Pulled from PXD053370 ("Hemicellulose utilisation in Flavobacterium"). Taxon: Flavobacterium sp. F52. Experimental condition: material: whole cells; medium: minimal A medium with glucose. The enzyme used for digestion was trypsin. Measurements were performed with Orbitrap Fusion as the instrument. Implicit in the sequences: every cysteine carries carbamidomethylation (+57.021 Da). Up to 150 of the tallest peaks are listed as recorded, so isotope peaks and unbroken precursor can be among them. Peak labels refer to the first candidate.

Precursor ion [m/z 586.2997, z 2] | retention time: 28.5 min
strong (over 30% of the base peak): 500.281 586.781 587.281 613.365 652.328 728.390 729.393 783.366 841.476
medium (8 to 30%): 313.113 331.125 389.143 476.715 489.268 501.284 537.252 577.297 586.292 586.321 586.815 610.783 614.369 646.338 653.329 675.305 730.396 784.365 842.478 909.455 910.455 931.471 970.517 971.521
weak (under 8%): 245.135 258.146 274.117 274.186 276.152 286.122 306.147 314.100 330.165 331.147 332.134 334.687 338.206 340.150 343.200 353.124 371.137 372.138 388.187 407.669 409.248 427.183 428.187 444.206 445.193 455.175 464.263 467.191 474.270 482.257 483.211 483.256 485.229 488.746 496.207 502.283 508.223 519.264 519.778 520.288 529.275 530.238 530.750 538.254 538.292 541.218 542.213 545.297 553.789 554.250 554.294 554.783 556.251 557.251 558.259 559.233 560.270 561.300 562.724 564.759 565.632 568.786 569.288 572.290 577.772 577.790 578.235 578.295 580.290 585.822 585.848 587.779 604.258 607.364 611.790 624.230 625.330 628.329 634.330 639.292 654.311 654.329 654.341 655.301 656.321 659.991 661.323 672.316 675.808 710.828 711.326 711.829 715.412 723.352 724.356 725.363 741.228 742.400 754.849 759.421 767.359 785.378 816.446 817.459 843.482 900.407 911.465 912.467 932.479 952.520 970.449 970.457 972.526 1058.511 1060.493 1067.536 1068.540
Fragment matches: 274.19: y(2); 313.11: b(3)-H2O; 314.10: b(3)-NH3; 330.17: SEI internal; 331.13: b(3); 427.18: b(4)-NH3; 444.21: b(4); 445.19: SEID internal; 483.26: y(4)-NH3; 500.28: y(4); 501.28: y(4) iso1; 502.28: y(4) iso2; 529.28: y(9)++; 541.22: b(5)-H2O; 542.21: b(5)-NH3; 559.23: b(5); 577.30: p-H2O++; 577.79: p-NH3++; 578.30: p-NH3++ iso1; 613.37: y(5); 614.37: y(5) iso1; 654.31: b(6)-H2O; 672.32: b(6); 728.39: y(6); 729.39: y(6) iso1; 730.40: y(6) iso2; 841.48: y(7); 842.48: y(7) iso1; 843.48: y(7) iso2; 970.52: y(8); 971.52: y(8) iso1; 972.53: y(8) iso2
Leading candidate: NSEIDIPEVR [0.99]
Formula: C49H82N14O19
Error: -2.7 ppm
Matched intensity: 48%
Bond coverage: 7 of 9
Order taken from the database: P7-E8, V9-R10